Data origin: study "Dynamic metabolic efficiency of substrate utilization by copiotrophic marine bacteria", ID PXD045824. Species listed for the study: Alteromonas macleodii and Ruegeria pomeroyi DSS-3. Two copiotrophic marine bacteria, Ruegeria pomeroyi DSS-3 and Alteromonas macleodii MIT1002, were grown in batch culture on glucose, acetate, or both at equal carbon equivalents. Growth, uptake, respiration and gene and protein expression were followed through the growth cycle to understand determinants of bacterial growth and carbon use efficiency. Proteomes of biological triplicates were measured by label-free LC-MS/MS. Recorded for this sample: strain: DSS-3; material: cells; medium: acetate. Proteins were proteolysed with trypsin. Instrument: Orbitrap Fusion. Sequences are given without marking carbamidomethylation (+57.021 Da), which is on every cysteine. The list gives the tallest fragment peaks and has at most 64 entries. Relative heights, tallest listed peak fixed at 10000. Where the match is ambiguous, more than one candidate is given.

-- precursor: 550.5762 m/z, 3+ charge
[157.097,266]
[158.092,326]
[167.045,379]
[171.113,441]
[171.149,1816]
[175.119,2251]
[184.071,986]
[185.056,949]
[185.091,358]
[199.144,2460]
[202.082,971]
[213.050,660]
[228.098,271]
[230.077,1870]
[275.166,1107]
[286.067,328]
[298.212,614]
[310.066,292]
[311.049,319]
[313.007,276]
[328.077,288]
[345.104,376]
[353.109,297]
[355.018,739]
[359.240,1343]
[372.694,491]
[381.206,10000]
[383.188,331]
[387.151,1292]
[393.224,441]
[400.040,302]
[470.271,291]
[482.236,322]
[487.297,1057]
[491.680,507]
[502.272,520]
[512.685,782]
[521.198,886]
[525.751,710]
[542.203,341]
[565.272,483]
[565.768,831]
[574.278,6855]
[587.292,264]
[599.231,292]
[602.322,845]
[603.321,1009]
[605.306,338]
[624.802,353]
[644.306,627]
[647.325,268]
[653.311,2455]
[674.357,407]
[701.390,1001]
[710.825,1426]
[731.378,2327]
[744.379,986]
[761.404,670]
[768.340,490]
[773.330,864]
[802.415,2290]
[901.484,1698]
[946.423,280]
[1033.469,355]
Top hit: NDDGTPSSDPDRFAR
Match probability: 99%
Next best: -
PTMs: none
Molecular formula: C66H100N22O28
Error: -0.6 ppm
Explained intensity: 58%
Bond coverage: 11 of 14
Protein: 3-keto-5-aminohexanoate cleavage protein (SPOA0042, Q5LLI5)
Species: Ruegeria pomeroyi
Annotated peaks:
[157.097,266] "int PS-CO"
[158.092,326] "y1-NH3"
[167.045,379] "?"
[171.113,441] "?"
[171.149,1816] "?"
[175.119,2251] "y1"
[184.071,986] "?"
[185.056,949] "?"
[185.091,358] "int PS"
[199.144,2460] "?"
[202.082,971] "a2"
[213.050,660] "b2-NH3"
[228.098,271] "?"
[230.077,1870] "b2"
[275.166,1107] "y4^2+"
[286.067,328] "?"
[298.212,614] "?"
[310.066,292] "?"
[311.049,319] "?"
[313.007,276] "?"
[328.077,288] "b3-NH3"
[345.104,376] "b3"
[353.109,297] "?"
[355.018,739] "?"
[359.240,1343] "?"
[372.694,491] "y6-NH3^2+"
[381.206,10000] "y6^2+"
[383.188,331] "?"
[387.151,1292] "int PSSD"
[393.224,441] "y3"
[400.040,302] "?"
[470.271,291] "?"
[482.236,322] "y8^2+"
[487.297,1057] "?"
[491.680,507] "?"
[502.272,520] "?"
[512.685,782] "?"
[521.198,886] "?"
[525.751,710] "y9^2+"
[542.203,341] "?"
[565.272,483] "y10-H2O^2+"
[565.768,831] "y10-NH3^2+"
[574.278,6855] "y10^2+"
[587.292,264] "int PDRFA"
[599.231,292] "int PSSDPD"
[602.322,845] "?"
[603.321,1009] "?"
[605.306,338] "?"
[624.802,353] "y11^2+"
[644.306,627] "y12-H2O^2+"
[647.325,268] "y5-NH3"
[653.311,2455] "y12^2+"
[674.357,407] "?"
[701.390,1001] "?"
[710.825,1426] "y13^2+"
[731.378,2327] "?"
[744.379,986] "y6-NH3"
[761.404,670] "y6"
[768.340,490] "y14^2+"
[773.330,864] "?"
[802.415,2290] "?"
[901.484,1698] "?"
[946.423,280] "?"
[1033.469,355] "y9-NH3"
Probably co-isolated: VVVAGATGNVGR (2+, m/z 550.31): b2 199.144, b3 298.212, y5 502.272, y6 603.321, y7 674.357, y8 731.378, y9 802.415, y10 901.484